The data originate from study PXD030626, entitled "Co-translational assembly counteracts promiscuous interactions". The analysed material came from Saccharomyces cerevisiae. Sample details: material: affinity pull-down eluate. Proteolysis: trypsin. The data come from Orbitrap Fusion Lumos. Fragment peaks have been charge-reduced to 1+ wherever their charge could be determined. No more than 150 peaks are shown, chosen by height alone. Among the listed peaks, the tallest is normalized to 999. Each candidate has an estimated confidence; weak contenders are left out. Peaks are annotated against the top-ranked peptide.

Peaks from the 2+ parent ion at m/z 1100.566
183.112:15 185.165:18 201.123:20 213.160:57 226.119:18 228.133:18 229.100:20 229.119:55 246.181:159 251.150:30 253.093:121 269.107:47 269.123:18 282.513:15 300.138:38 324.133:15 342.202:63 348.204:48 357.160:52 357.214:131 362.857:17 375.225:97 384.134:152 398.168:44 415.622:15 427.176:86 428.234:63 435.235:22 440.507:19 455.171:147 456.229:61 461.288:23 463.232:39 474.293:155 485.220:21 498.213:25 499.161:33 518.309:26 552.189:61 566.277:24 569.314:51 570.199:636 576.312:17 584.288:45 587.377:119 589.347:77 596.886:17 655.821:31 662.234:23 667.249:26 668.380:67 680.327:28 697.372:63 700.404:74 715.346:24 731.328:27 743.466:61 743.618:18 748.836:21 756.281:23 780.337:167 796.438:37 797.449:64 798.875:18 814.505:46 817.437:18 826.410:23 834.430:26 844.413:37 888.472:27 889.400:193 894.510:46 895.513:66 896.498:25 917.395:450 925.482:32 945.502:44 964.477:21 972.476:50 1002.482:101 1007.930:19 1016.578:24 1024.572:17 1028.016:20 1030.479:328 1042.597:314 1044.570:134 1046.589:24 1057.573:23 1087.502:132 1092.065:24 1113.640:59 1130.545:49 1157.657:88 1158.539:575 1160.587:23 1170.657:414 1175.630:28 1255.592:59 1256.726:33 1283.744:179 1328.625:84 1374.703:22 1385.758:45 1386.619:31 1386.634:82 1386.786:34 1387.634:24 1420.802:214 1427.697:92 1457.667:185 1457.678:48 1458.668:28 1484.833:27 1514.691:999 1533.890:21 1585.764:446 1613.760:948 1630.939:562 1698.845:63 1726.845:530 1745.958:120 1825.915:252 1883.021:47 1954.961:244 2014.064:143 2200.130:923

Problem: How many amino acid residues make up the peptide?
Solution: Its length is 21 residues.

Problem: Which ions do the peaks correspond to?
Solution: 246.181 y2; 375.225 y3; 474.293 y4; 587.377 y5; 743.466 y7; 814.505 y8; 1042.597 y10; 1113.640 y11; 1170.657 y12; 1283.744 y13; 1420.802 y14; 1533.890 y15; 1630.939 y16; 1745.958 y17; 1883.021 y18; 2014.064 y19; 455.171 b4; 570.199 b5; 667.249 b6; 780.337 b7; 917.395 b8; 1030.479 b9; 1087.502 b10; 1158.539 b11; 1255.592 b12; 1386.634 b13; 1457.667 b14; 1514.691 b15; 1613.760 b16; 1726.845 b17; 1825.915 b18; 1954.961 b19; 357.214 y3-H2O; 552.189 b5-H2O; 427.176 a4; 889.400 a8; 1002.482 a9; 1130.545 a11; 1585.764 a16; 1698.845 a17; 1092.065 precursor-NH3 2+; 2200.130 precursor; 185.165 internal VI-CO; 201.123 internal VE-CO; 213.160 internal VI; 226.119 internal GAP; 228.133 internal AGV; 229.100 internal PM; 229.119 internal VE; 251.150 internal LH; 253.093 internal HD; 269.107 internal MH; 300.138 internal APM; 342.202 internal IVE; 348.204 internal PLH; 357.160 internal GAPM; 384.134 internal DMH; 456.229 internal PMAGV; 461.288 internal PLHI; 463.232 internal HDPL; 499.161 internal DMHD; 518.309 internal PLHIG; 569.314 internal PMAGVI; 589.347 internal PLHIGA; 1387.634 b13 isotope; 1458.668 b14 isotope

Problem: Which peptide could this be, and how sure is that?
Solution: ADMHDPLHIGAPMAGVIVEVK [99%]

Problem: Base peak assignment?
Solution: m/z 1514.691 is b15: the first 15 residues (ADMHDPLHIGAPMAG), charge 1+.

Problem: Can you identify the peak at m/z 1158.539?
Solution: The peak at m/z 1158.539 is assigned to b11, which represents the first 11 residues (ADMHDPLHIGA), charge 1+.

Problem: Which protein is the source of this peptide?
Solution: Pyruvate carboxylase 1 (PYC1, P11154), residues 1095 to 1115.

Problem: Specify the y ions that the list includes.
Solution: y2, y3, y4, y5, y7, y8, y10, y11, y12, y13, y14, y15, y16, y17, y18 and y19.